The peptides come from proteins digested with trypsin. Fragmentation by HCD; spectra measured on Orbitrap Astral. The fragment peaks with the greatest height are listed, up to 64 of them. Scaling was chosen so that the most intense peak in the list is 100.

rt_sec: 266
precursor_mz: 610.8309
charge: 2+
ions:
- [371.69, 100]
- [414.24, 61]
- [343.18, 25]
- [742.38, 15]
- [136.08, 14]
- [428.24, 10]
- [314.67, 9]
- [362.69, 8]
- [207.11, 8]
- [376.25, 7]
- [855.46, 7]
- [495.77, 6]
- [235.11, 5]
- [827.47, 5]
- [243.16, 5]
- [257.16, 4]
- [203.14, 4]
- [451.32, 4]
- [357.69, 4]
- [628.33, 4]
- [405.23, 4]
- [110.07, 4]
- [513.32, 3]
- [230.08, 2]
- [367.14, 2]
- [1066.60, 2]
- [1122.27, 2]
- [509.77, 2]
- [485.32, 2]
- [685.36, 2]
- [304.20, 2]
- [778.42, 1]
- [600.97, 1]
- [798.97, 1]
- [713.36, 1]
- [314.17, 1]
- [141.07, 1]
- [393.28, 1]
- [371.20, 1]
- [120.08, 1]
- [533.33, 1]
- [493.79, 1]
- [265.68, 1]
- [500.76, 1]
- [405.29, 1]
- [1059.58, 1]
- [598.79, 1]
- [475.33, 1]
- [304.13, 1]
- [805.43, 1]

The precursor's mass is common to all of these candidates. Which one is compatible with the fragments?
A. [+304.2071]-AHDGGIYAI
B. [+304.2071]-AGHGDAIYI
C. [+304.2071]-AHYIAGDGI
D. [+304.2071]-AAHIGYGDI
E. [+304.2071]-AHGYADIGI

A
b and y ions with a match: 11 for A, 3 for B, 2 for C, 1 for D and 2 for E.

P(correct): 99%
Annotation:
imm(H) 110.07
imm(Y) 136.08
y2 203.14
internal-YA-CO 207.11
internal-DGG 230.08
internal-YA 235.11
b4 2+ 343.18
b5-H2O 2+ 362.69
internal-HDGG 367.14
b5 2+ 371.69
b1 376.25
b6 2+ 428.24
a2 485.32
b7-H2O 2+ 500.76
b7 2+ 509.77
b2 513.32
b3 628.33
b4 685.36
b5 742.38
a6 827.47
b6 855.46